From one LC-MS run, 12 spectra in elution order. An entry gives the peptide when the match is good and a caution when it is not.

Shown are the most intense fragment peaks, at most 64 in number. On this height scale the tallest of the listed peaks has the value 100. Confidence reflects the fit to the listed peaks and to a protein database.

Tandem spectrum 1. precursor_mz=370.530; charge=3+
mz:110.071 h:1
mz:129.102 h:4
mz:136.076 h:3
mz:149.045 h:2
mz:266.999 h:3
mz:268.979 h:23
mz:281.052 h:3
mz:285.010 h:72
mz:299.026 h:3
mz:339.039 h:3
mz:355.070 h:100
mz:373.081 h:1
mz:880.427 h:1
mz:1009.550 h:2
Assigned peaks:
880.427	y7
110.071	imm. H
136.076	imm. Y
Peptide matches: {"TKNGHVYKY": 0.60, "another sequence or form": 0.40}

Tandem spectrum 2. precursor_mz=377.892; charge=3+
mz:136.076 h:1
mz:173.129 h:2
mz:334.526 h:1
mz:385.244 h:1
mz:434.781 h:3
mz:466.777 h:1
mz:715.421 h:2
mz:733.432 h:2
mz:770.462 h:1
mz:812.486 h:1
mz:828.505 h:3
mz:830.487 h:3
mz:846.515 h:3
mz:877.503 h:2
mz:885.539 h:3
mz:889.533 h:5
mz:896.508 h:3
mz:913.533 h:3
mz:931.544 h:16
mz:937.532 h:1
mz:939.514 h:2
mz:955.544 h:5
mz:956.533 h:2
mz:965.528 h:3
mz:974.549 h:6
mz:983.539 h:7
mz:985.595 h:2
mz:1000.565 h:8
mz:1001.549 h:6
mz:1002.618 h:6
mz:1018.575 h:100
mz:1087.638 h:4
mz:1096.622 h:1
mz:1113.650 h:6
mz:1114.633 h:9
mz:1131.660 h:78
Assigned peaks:
846.515	y7
1002.618	y8 +R
812.486	b6
913.533	b7 +T
1000.565	b8 +S
828.505	y7-H2O
985.595	y8-NH3
896.508	b7-NH3
983.539	b8-NH3
885.539	a7
1131.660	prec
Peptide matches: {"ERTLRRTSL": 0.90}
Intensity explained: 39% | Backbone bonds with an ion: 5 of 8 | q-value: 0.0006 | Taxon: Homo sapiens

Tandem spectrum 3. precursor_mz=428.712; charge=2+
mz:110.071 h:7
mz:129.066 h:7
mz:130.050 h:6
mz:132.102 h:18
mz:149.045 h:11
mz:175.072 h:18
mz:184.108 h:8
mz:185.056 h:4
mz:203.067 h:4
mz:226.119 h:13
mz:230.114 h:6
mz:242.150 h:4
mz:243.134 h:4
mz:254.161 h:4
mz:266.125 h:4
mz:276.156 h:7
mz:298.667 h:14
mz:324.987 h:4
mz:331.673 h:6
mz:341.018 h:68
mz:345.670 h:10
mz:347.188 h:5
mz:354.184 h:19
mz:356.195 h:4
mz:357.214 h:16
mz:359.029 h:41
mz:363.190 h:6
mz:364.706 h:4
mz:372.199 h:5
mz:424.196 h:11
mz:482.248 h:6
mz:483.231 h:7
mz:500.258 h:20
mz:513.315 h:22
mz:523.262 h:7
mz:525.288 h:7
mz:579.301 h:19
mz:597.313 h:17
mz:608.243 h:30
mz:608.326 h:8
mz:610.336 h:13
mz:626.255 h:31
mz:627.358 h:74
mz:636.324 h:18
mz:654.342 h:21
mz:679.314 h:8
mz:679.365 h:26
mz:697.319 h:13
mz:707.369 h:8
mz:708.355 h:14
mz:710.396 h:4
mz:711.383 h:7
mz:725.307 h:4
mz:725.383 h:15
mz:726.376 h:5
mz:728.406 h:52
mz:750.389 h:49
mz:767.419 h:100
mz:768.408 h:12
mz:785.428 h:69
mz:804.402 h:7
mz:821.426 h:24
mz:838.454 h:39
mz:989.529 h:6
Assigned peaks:
132.102	y1 +L
203.067	b2 +DS
626.255	b6
725.307	b7 +V
185.056	b2-H2O
608.243	b6-H2O
175.072	a2
110.071	imm. H
Peptide matches: {"DSGTHQVL": 0.65, "another sequence or form": 0.35}

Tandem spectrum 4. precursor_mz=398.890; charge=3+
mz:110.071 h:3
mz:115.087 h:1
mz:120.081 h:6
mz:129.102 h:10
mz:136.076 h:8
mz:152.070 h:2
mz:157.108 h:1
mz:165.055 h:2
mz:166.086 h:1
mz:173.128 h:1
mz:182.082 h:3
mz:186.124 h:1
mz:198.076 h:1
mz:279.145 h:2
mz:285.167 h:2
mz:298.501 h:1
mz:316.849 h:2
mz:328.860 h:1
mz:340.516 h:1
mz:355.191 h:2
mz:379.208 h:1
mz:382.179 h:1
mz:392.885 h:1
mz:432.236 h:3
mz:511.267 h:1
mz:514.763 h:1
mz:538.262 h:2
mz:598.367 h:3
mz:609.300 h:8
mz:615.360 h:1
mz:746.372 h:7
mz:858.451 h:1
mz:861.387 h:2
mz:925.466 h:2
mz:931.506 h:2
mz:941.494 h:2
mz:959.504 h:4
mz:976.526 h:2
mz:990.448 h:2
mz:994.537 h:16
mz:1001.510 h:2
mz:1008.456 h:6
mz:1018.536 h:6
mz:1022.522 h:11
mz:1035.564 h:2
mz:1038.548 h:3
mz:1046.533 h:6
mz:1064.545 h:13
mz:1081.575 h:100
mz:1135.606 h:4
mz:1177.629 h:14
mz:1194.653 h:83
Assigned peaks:
1038.548	y8
285.167	b2 +RQ
432.236	b3 +F
976.526	b7
615.360	y5-NH3
511.267	y8-NH3²⁺
858.451	b6-NH3
959.504	b7-NH3
1046.533	b8-NH3
392.885	prec-H2O³⁺
1194.653	prec
120.081	imm. F
Peptide matches: {"RQFMRRTSL": 0.90}
Intensity explained: 31% | Backbone bonds with an ion: 4 of 8 | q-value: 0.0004 | Taxon: Homo sapiens
Likely interfering peptide: GKFDHADRTF/3 at m/z 398.53, with y1 166.086, b2 186.124, y4 538.262, y5 609.300, y7 861.387, y8 1008.456

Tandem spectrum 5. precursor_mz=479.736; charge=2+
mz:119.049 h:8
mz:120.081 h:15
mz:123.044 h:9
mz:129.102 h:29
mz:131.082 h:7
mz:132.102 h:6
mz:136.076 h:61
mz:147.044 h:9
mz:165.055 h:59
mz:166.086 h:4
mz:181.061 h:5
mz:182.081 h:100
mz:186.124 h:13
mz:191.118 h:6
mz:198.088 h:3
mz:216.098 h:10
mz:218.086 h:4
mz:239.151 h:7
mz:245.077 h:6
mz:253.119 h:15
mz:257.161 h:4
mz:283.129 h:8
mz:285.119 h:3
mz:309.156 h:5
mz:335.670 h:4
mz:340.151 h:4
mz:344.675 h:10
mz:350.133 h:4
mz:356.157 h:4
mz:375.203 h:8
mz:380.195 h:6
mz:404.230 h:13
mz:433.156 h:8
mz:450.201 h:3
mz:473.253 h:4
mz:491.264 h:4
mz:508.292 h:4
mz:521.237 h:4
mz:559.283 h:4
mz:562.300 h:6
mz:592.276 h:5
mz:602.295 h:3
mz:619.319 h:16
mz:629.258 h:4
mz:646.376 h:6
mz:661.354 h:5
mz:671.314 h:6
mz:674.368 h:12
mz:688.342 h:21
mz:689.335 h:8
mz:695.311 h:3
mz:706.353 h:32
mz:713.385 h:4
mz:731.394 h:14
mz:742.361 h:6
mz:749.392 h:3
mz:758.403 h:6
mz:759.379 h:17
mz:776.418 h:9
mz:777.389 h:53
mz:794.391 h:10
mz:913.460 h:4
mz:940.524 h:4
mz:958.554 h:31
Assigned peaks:
182.081	y1 +Y
253.119	y2 +A
340.151	y3 +S
186.124	b2 +GK
257.161	b3 +A
404.230	b4 +F
491.264	b5 +S
619.319	b6 +Q
706.353	b7 +S
777.389	b8 +A
450.201	y4-H2O
239.151	b3-H2O
473.253	b5-H2O
602.295	b6-NH3
688.342	b7-H2O
344.675	b7-H2O²⁺
759.379	b8-H2O
380.195	b8-H2O²⁺
749.392	a8
198.088	internal SQ-H2O
216.098	internal SQ
120.081	imm. F
136.076	imm. Y
Peptide matches: {"GKAFSQSAY": 0.99}
Intensity explained: 55% | Backbone bonds with an ion: 7 of 8 | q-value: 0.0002

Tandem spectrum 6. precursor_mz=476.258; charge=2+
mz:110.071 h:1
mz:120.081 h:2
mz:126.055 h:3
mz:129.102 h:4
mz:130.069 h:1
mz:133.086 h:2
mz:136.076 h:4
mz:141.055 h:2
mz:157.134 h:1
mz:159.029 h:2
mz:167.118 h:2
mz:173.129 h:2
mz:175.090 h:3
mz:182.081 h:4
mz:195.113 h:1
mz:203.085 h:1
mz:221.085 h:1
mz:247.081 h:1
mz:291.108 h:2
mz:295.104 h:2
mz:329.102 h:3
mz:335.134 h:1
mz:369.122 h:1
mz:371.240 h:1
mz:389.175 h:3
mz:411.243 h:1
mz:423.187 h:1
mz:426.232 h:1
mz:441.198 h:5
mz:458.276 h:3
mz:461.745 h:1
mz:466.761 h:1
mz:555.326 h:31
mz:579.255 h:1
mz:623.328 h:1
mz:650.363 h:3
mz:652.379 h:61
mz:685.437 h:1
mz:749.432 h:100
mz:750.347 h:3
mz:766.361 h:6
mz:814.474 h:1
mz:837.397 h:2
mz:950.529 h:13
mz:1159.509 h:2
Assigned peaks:
458.276	y4
555.326	y5 +P
652.379	y6 +P
749.432	y7 +P
203.085	b2 +MA
175.090	a2
167.118	internal PP-CO
195.113	internal PP
Peptide matches: {"MAPPPPRSV": 0.90}
Intensity explained: 69% | Backbone bonds with an ion: 4 of 8

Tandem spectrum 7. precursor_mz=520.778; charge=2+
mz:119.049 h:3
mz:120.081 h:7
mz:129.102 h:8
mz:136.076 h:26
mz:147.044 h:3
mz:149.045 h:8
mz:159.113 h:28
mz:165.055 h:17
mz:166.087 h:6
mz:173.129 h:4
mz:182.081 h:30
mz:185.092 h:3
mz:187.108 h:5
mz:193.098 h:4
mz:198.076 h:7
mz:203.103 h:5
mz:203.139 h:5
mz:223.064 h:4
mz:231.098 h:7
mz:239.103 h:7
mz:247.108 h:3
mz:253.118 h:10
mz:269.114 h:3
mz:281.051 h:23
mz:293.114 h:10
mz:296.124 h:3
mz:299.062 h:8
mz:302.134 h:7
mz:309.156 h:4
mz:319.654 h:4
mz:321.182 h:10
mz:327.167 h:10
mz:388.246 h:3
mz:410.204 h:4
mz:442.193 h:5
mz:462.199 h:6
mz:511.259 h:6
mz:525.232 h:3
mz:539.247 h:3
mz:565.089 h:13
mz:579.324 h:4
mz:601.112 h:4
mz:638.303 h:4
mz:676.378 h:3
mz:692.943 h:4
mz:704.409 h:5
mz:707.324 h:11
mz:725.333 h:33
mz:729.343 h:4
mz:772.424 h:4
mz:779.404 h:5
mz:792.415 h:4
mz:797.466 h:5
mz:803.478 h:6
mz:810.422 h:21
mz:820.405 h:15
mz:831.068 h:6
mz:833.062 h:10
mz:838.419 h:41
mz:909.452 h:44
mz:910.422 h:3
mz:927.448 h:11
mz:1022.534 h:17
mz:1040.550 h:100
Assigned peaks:
203.139	y2 +AL
797.466	y7
638.303	b5
319.654	b5²⁺
725.333	b6 +S
838.419	b7 +L
909.452	b8 +A
707.324	b6-H2O
820.405	b7-H2O
810.422	a7
1040.550	prec
Peptide matches: {"DQTRHSLAL": 0.99}
Intensity explained: 41% | Backbone bonds with an ion: 5 of 8 | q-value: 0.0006 | Taxon: Homo sapiens

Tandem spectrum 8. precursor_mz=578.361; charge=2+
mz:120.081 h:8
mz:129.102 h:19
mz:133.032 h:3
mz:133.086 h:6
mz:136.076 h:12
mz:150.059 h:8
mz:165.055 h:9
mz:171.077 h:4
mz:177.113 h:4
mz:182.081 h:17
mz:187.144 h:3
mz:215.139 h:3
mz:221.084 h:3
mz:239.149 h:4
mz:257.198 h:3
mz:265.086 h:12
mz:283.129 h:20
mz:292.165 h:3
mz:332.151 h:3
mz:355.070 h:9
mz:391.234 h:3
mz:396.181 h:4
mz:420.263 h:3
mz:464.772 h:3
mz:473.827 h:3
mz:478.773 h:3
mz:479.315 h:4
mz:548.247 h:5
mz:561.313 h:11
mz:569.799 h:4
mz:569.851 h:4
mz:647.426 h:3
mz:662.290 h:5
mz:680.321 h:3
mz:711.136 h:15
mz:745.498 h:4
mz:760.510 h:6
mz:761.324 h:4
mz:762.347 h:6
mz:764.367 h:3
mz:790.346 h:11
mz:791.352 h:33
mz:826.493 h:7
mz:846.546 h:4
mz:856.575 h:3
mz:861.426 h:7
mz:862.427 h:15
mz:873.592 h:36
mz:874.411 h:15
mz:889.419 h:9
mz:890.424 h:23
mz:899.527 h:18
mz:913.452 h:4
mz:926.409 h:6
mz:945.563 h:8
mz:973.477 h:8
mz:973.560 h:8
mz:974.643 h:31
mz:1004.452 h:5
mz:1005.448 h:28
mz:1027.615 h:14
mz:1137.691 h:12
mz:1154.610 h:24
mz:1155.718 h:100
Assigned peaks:
182.081	y1 +Y
283.129	y2 +T
899.527	y7
1027.615	y8 +K
257.198	b2 +KK
420.263	b3 +Y
647.426	b5 +KV
760.510	b6 +L
873.592	b7 +L
974.643	b8 +T
856.575	b7-NH3
479.315	b8-NH3²⁺
569.851	prec-NH3²⁺
1155.718	prec
391.234	internal YKV
136.076	imm. Y
Peptide matches: {"KKYKVLLTY": 0.99}
Intensity explained: 41% | Backbone bonds with an ion: 7 of 8 | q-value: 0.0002 | Taxon: Homo sapiens
Likely interfering peptide: DRFENQVDM/2 at m/z 577.25, with y1 150.059, y2 265.086, b4 548.247, b5 662.290, b6 790.346, b7 889.419, b8 1004.452

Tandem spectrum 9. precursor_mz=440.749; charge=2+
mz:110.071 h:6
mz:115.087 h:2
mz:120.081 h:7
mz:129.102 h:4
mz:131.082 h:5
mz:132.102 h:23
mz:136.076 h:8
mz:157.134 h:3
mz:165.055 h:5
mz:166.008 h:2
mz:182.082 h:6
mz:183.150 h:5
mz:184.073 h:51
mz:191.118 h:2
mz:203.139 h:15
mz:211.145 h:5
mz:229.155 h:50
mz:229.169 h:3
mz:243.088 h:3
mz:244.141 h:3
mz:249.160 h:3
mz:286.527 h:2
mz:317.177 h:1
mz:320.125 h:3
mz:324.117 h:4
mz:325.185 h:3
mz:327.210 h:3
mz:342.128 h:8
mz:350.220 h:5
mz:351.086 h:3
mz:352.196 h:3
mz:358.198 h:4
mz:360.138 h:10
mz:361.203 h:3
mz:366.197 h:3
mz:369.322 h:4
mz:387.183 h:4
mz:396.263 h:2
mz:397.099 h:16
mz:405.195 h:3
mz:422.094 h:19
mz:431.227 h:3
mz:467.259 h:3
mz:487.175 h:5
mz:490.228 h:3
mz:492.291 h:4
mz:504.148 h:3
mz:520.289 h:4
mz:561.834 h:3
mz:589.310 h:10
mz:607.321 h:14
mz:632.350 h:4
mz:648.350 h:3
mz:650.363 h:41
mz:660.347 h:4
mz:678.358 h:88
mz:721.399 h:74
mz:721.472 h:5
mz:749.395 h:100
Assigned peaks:
132.102	y1 +L
203.139	y2 +A
244.141	b2 +SR
520.289	b4 +YL
607.321	b5 +S
678.358	b6 +A
749.395	b7 +A
589.310	b5-H2O
660.347	b6-H2O
366.197	b7-H2O²⁺
492.291	a4
650.363	a6
721.399	a7
136.076	imm. Y
Peptide matches: {"SRYLSAAL": 0.98}
Intensity explained: 57% | Backbone bonds with an ion: 5 of 7 | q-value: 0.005 | Taxon: Homo sapiens

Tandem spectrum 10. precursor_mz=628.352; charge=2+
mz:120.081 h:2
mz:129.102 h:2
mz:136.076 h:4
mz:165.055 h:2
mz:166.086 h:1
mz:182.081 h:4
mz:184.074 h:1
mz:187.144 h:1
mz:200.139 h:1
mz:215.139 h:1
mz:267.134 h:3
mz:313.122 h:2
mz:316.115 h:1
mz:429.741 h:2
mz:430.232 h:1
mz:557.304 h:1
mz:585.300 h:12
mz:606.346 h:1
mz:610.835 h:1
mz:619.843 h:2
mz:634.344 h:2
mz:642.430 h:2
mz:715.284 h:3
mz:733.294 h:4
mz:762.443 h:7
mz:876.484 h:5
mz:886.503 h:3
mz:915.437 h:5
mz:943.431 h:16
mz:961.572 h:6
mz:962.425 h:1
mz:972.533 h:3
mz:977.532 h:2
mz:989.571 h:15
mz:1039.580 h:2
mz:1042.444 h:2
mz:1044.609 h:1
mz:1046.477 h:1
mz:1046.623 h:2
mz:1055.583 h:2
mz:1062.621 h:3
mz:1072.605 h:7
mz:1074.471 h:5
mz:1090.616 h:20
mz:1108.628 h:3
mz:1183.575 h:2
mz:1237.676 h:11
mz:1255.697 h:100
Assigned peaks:
166.086	y1 +F
267.134	y2 +T
634.344	b4
762.443	b5 +K
876.484	b6 +N
989.571	b7 +L
1090.616	b8 +T
429.741	b6-H2O²⁺
430.232	b6-NH3²⁺
972.533	b7-NH3
1072.605	b8-H2O
961.572	a7
1062.621	a8
619.843	prec-NH3²⁺
1255.697	prec
120.081	imm. F
136.076	imm. Y
Peptide matches: {"RKYWKNLTF": 0.99}
Intensity explained: 65% | Backbone bonds with an ion: 5 of 8 | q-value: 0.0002

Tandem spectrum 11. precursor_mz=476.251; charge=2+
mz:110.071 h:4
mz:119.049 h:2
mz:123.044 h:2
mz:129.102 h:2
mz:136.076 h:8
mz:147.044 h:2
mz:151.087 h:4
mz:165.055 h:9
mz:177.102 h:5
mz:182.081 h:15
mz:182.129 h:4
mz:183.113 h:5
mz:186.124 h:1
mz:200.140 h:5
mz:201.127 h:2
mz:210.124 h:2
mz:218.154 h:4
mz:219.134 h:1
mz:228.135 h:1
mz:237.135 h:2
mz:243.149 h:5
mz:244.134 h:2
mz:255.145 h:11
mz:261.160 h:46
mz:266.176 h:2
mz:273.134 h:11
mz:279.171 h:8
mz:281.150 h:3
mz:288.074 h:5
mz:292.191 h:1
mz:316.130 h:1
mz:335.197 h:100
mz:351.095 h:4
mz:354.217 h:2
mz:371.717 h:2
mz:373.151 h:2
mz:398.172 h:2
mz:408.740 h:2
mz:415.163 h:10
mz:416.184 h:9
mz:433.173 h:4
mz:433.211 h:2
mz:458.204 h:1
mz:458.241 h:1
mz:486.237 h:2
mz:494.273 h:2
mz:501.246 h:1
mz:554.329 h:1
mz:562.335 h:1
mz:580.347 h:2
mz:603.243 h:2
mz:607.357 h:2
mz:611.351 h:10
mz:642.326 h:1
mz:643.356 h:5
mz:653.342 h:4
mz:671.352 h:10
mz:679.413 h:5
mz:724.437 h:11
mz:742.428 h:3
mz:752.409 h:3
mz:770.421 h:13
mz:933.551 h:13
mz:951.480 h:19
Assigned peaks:
182.081	y1 +Y
281.150	y2 +V
186.124	b2 +GK
501.246	b4 +WE
671.352	b6 +GL
770.421	b7 +V
653.342	b6-H2O
752.409	b7-H2O
643.356	a6
742.428	a7
136.076	imm. Y
Peptide matches: {"GKWEGLVY": 0.90}
Intensity explained: 16% | Backbone bonds with an ion: 4 of 7 | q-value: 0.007 | Taxon: Homo sapiens

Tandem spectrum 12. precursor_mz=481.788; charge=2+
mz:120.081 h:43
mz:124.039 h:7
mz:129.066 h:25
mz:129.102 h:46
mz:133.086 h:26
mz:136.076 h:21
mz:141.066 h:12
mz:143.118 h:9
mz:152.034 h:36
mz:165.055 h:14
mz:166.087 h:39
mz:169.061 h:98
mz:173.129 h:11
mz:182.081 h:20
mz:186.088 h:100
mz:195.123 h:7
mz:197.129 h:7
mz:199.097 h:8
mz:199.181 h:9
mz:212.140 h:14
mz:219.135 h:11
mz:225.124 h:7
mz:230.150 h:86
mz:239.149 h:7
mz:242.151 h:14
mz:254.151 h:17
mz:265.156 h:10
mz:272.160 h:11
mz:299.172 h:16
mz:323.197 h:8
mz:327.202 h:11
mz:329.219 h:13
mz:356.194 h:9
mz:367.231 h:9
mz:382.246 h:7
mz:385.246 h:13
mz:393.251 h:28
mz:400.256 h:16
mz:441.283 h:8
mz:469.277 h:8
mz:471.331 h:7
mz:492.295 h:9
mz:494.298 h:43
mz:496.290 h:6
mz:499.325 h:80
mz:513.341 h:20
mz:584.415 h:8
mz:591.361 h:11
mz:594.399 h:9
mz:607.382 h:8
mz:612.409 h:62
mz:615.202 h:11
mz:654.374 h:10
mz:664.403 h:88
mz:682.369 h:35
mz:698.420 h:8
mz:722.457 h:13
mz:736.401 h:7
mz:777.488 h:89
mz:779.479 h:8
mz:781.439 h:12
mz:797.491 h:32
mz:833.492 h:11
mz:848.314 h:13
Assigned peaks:
166.087	y1 +F
265.156	y2 +V
393.251	y3 +K
494.298	y4 +T
607.382	y5 +I
664.403	y6 +G
777.488	y7 +L
186.088	b2 +GQ
299.172	b3 +L
356.194	b4 +G
469.277	b5 +I
698.420	b7 +TK
797.491	b8 +V
169.061	b2-NH3
779.479	b8-H2O
441.283	a5
212.140	internal TK-H2O
230.150	internal TK
242.151	internal QL
254.151	internal GIT-H2O
272.160	internal GIT
329.219	internal TKV
385.246	internal LGIT
400.256	internal GITK
120.081	imm. F
Peptide matches: {"GQLGITKVF": 0.99}
Intensity explained: 56% | Backbone bonds with an ion: 7 of 8 | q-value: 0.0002 | Taxon: Homo sapiens

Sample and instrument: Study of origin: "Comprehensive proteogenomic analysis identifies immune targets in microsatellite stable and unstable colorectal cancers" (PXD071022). The origin of the sample is Homo sapiens. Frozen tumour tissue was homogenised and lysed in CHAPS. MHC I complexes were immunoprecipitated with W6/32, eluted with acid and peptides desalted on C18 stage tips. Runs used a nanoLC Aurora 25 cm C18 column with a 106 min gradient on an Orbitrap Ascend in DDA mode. Conditions of this sample: material: primary tumor tissue (colon); clinical group: colorectal adenocarcinoma; extract: HLA class I peptides (W6/32 immunoprecipitation). No protease was used to prepare these peptides. The data come from Orbitrap Ascend.